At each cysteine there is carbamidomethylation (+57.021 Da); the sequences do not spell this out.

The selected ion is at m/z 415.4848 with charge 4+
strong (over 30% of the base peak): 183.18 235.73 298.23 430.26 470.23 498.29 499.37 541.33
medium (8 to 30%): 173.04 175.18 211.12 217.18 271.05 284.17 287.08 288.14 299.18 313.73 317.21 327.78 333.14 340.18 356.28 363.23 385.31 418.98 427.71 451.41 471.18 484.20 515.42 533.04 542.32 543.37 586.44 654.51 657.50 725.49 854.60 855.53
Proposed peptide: MRPLPPLEALAHASR (very strong, 99%)
Error: +0.9 ppm; Share of listed intensity explained: 67%; Measured neutral mass: 1657.910 Da; Stretches of unproven order: M1-R2, A13-S14
Identified fragments:
175.18 → y1
235.73 → y4^2
271.05 → b2-17 or y5^2
288.14 → b2
298.23 → b5^2
327.78 → y6^2
333.14 → y3
363.23 → y7^2
385.31 → b3
427.71 → y8^2
470.23 → y4
471.18 → y4 iso1
484.20 → y9^2
498.29 → b4
499.37 → b4 iso1
533.04 → y10^2
541.33 → y5
542.32 → y5 iso1
586.44 → b11-18^2
654.51 → y6
725.49 → y7
854.60 → y8

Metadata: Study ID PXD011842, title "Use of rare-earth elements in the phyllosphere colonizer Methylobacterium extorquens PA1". The biological material was derived from Methylorubrum extorquens PA1. The sample: strain: PA1; material: bacterial cells; setting: in planta (Arabidopsis thaliana phyllosphere). The protease here was trypsin. Recorded with HCD fragmentation (instrument: Orbitrap Fusion). Fragment tolerance: 0.5 m/z.